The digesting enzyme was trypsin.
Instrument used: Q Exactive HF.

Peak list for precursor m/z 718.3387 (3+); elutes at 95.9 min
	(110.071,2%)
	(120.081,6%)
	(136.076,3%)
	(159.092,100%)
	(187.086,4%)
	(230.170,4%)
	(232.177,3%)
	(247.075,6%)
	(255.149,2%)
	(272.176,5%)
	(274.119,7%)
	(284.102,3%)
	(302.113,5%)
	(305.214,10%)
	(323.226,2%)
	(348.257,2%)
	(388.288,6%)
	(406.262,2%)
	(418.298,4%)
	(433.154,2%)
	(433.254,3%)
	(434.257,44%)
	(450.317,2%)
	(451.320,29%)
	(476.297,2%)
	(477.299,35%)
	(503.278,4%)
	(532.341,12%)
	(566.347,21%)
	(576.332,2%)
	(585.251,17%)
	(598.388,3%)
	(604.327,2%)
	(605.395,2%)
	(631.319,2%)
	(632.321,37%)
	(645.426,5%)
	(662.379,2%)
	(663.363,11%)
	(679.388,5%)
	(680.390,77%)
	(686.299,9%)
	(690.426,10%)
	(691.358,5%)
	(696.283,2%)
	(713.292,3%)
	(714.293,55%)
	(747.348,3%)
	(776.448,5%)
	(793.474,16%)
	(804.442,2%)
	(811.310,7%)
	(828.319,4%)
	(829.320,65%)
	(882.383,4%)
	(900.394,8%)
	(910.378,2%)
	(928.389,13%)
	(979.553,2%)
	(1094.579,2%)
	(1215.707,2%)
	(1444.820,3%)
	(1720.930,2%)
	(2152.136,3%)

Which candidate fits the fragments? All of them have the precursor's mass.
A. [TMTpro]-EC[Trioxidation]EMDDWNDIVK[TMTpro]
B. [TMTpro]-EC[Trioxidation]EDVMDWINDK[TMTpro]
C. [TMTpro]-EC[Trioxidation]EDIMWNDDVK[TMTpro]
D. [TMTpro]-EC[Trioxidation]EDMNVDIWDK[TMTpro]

B; [TMTpro]-EC[Trioxidation]EDVMDWINDK[TMTpro].

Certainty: fairly high, 90%
Annotation: y1 +K[TMTpro] = 451.32; y2 +D = 566.35; y3 +N = 680.39; y4 +I = 793.47; y5 +W = 979.55; y6 +D = 1094.58; b1 +[TMTpro]-E = 434.26; b2 +C[Trioxidation] = 585.25; b3 +E = 714.29; b4 +D = 829.32; b5 +V = 928.39; y3-H2O = 662.38; y3-NH3 = 663.36; y4-NH3 = 776.45; b3-H2O = 696.28; b4-H2O = 811.31; b5-H2O = 910.38; a1 = 406.26; a3 = 686.30; a5 = 900.39; MD internal = 247.08; DW-CO internal = 274.12; DW internal = 302.11; MDW internal = 433.15; immonium W = 159.09; tag ion = 305.21